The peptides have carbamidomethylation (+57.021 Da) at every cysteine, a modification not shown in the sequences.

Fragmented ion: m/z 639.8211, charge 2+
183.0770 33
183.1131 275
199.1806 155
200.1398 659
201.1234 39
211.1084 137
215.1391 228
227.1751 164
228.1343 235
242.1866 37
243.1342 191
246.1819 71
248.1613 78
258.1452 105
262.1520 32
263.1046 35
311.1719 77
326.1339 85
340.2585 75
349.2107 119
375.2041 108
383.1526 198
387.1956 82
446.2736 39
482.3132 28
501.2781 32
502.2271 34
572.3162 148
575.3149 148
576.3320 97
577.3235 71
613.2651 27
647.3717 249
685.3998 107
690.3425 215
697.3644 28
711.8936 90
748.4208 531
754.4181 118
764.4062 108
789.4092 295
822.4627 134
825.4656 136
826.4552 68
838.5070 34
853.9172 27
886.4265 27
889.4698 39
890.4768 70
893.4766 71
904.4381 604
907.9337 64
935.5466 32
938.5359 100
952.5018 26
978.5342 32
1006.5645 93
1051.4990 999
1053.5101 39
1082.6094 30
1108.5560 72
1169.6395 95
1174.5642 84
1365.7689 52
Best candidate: NLFDVDEAISR, probability 0.99
Explained intensity: 45% | Bonds covered: 7 of 10 | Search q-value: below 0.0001 | From protein: Ketol-acid reductoisomerase, mitochondrial (BJF96_g7234, A0A2J8BXJ1) | Residues: 134-144 | Order not fixed by the main ion series: N1-L2, A8-I9, S10-R11
Assigned peaks:
183.0770 33 unassigned
183.1131 275 int. IS-H2O
199.1806 155 unassigned
200.1398 659 a2
201.1234 39 int. IS
211.1084 137 b2-NH3
215.1391 228 unassigned
227.1751 164 unassigned
228.1343 235 b2
242.1866 37 unassigned
243.1342 191 unassigned
246.1819 71 unassigned
248.1613 78 unassigned
258.1452 105 unassigned
262.1520 32 y2
263.1046 35 int. FD
311.1719 77 unassigned
326.1339 85 unassigned
340.2585 75 unassigned
349.2107 119 unassigned
375.2041 108 b3
383.1526 198 unassigned
387.1956 82 unassigned
446.2736 39 y4
482.3132 28 unassigned
501.2781 32 unassigned
502.2271 34 unassigned
572.3162 148 unassigned
575.3149 148 y5
576.3320 97 unassigned
577.3235 71 unassigned
613.2651 27 unassigned
647.3717 249 unassigned
685.3998 107 unassigned
690.3425 215 y6
697.3644 28 unassigned
711.8936 90 unassigned
748.4208 531 unassigned
754.4181 118 unassigned
764.4062 108 unassigned
789.4092 295 y7
822.4627 134 unassigned
825.4656 136 unassigned
826.4552 68 unassigned
838.5070 34 unassigned
853.9172 27 unassigned
886.4265 27 y8-H2O
889.4698 39 unassigned
890.4768 70 unassigned
893.4766 71 unassigned
904.4381 604 y8
907.9337 64 unassigned
935.5466 32 unassigned
938.5359 100 unassigned
952.5018 26 unassigned
978.5342 32 unassigned
1006.5645 93 unassigned
1051.4990 999 y9
1053.5101 39 unassigned
1082.6094 30 unassigned
1108.5560 72 unassigned
1169.6395 95 unassigned
1174.5642 84 unassigned
1365.7689 52 unassigned

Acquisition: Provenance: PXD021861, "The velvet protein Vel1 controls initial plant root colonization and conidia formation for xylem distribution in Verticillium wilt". organism=Verticillium dahliae JR2. Experimental condition: strain: JR2; material: mycelium; medium: potato dextrose medium; time: 72 h growth; extract: GFP-Trap affinity pull-down. Proteolysis: trypsin. The instrument used was Q Exactive HF. Fragment m/z values are singly charged equivalents where a charge could be assigned, and as recorded otherwise.